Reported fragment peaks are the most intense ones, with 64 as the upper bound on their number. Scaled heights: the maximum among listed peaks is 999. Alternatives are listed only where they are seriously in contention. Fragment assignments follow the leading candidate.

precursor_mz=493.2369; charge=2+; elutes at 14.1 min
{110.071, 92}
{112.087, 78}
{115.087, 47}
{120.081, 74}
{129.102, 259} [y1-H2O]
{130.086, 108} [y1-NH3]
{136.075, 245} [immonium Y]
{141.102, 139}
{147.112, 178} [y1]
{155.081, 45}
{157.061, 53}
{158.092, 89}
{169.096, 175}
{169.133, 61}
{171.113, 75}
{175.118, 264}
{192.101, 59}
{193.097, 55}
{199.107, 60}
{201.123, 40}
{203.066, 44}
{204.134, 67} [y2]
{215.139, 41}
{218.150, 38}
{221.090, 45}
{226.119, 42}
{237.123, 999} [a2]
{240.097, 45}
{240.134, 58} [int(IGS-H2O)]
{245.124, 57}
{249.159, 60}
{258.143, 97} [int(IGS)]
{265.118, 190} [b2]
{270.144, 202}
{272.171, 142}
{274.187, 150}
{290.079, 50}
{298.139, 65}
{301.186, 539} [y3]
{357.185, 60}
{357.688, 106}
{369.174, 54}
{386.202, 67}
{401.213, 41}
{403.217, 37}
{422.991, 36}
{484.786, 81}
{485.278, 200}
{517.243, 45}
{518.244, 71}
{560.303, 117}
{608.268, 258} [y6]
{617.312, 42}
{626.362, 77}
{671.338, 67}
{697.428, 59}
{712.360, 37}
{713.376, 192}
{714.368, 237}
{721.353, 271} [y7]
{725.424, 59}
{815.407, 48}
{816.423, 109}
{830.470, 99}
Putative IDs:
- TYIGSM[Dioxidation]PGK (85%)
- something else (15%)
Elemental formula: C42H68N10O15S
Calculated monoisotopic mass: 984.4586 Da
Bond coverage: 5 of 8
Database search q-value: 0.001
Neutral mass: 984.459 Da
Order not shown by the fragments: T1-Y2, G4-M6

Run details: Digestion protease: trypsin. Instrument and fragmentation method: Q Exactive, HCD.